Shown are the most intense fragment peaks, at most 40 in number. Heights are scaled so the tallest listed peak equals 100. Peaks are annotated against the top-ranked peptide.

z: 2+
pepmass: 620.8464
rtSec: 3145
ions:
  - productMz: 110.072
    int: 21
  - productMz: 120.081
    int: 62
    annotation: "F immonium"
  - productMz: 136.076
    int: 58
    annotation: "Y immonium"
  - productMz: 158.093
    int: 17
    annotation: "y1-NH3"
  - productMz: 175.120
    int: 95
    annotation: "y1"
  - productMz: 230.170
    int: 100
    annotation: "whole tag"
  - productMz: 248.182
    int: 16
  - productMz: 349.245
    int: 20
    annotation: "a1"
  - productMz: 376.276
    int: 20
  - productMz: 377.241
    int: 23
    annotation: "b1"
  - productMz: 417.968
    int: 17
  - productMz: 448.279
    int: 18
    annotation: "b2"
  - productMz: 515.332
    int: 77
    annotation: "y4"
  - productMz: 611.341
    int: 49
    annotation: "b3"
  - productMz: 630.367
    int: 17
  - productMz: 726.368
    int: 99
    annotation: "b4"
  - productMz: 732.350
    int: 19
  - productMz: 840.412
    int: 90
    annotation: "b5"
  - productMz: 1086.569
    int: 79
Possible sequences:
1) [TMT6plex]-FAYDNLIR | 0.99
Formula: C55[13C]4H90N13[15N]O15
Precursor mass error: -2.6 ppm
Matched intensity: 79%
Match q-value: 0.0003
Organism: Danio rerio
Order not shown by the fragments: none

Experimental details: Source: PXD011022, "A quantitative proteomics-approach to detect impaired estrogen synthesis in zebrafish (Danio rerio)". Sampled organism(s): Danio rerio. Recorded for this sample: material: testis; time: 21 days exposure. Proteins were subjected to digestion with trypsin. Measured on Q Exactive.